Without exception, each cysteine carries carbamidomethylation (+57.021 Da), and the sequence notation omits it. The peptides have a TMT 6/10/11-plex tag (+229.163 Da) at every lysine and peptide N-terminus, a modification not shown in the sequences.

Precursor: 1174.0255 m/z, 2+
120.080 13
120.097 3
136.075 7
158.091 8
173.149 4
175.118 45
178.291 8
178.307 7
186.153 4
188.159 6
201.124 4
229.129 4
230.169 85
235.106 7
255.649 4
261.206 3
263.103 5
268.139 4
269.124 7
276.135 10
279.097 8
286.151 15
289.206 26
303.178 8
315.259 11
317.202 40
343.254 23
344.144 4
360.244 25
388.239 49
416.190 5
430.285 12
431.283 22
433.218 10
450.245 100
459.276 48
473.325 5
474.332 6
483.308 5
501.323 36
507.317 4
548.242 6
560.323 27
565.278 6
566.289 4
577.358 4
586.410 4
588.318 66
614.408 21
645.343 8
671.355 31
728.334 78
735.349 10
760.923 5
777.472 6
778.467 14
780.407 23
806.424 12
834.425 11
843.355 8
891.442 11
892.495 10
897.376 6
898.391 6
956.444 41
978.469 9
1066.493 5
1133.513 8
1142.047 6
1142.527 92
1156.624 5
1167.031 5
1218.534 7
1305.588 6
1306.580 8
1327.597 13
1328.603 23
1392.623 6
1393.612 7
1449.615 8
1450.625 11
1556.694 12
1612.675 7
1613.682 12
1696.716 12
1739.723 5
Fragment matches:
175.12 → y(1) +R
303.18 → y(2) +Q
450.25 → y(3) +F
565.28 → y(4) +D
728.33 → y(5) +Y
843.36 → y(6) +D
956.44 → y(7) +L
1218.53 → y(9) +FD
1305.59 → y(10) +S
1392.62 → y(11) +S
1449.62 → y(12) +G
1612.68 → y(13) +Y
317.20 → b(1) +S
388.24 → b(2) +A
459.28 → b(3) +A
588.32 → b(4) +E
735.35 → b(5) +M[+15.9949]
158.09 → y(1)-17
286.15 → y(2)-17
433.22 → y(3)-17
548.24 → y(4)-17
671.36 → b(5)-64
891.44 → b(7)-64
978.47 → b(8)-64
1327.60 → b(11)-64
289.21 → a(1)
360.24 → a(2)
431.28 → a(3)
560.32 → a(4)
235.11 → int. SF
263.10 → int. FD
276.14 → int. FQ
279.10 → int. DY
344.14 → int. DLD
120.08 → F immonium
136.08 → Y immonium
230.17 → whole tag
1306.58 → y(10) isotope
1450.63 → y(12) isotope
1613.68 → y(13) isotope
First choice: SAAEM[+15.9949]YGSSFDLDYDFQR
Conf.: high
Molecular formula: C100[13C]4H148N23[15N]O36S | Monoisotopic mass: 2346.0313 Da | Explained intensity: 65% | Bond coverage: 16 of 17 | Precursor neutral mass: 2346.036 Da | Residues whose order the peaks leave open: F10-D11

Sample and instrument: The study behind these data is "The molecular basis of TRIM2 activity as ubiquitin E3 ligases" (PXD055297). Organisms in this study: Homo sapiens and Mus musculus. Recorded for this sample: method: TMT isobaric labelling, high pH reversed-phase fractionation, nanoLC-MS/MS DDA; fraction: fraction 11. The proteins underwent trypsin digestion. Tandem mass spectra were obtained by HCD.